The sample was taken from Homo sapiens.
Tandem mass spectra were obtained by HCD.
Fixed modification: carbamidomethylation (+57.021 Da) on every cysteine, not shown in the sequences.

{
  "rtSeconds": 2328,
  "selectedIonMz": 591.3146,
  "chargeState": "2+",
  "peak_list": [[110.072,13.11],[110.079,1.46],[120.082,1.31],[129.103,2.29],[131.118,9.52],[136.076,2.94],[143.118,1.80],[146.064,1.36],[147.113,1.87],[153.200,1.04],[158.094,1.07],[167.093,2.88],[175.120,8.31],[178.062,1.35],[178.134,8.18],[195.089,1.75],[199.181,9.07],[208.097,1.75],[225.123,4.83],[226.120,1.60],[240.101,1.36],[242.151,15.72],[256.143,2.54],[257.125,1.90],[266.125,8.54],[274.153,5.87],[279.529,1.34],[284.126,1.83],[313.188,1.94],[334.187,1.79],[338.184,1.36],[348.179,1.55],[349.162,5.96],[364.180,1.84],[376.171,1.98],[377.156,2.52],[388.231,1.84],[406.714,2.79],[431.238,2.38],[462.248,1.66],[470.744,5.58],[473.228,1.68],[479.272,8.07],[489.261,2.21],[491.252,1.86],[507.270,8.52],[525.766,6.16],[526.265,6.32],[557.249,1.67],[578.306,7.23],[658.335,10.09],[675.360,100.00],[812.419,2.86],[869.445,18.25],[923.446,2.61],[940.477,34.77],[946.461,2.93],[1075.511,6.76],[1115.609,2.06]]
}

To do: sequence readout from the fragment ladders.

Precursor: m/z 591.3146; charge: 2+; neutral mass: 1180.615 Da.

The y series is read from the C-terminus and starts from water plus a proton (19.018):
y1 175.120: +156.102 = R
y3 431.238: +256.118 = possibly Q + Q
y4 578.306: +147.068 = F
y5 675.360: +97.054 = P
y6 812.419: +137.059 = H
y7 869.445: +57.026 = G
y8 940.477: +71.032 = A
Intact peptide (MH+) less the final y ion: 241.14 = possibly L/I + Q

b series, N-terminal residue first, counted from a proton (1.007):
b2 242.151: +241.144 = possibly L/I + Q
b3 313.188: +71.037 = A
b5 507.270: +194.082 = possibly G + H

These steps get as far as <gap 241.144>AGHPF<gap 256.118>R, leaving the gaps open.

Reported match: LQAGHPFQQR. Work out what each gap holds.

The gap of 241.144 is LQ, calculated 241.143.
The gap of 256.118 is QQ, calculated 256.117.
Calculated mass 1180.610 Da; observed 1180.615 Da.

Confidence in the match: secure
Peak assignments: 675.360 [y5]; 940.477 [y8]; 869.445 [y7]; 242.151 [b2]; 110.072 [imm. H]; 658.335 [y5-NH3]; 266.125 [int(AGH)]; 507.270 [b5]; 175.120 [y1]; 479.272 [a5]; 578.306 [y4]; 526.265 [y9-NH3²⁺]; 470.744 [y8²⁺]; 225.123 [b2-NH3]; 167.093 [int(GH-CO)]; 812.419 [y6]; 406.714 [y6²⁺]; 923.446 [y8-NH3]; 431.238 [y3]; 489.261 [b5-H2O]; 313.188 [b3]; 257.125 [int(QQ)]; 195.089 [int(GH)]; 338.184 [y5²⁺]; 120.082 [imm. F]; 158.094 [y1-NH3]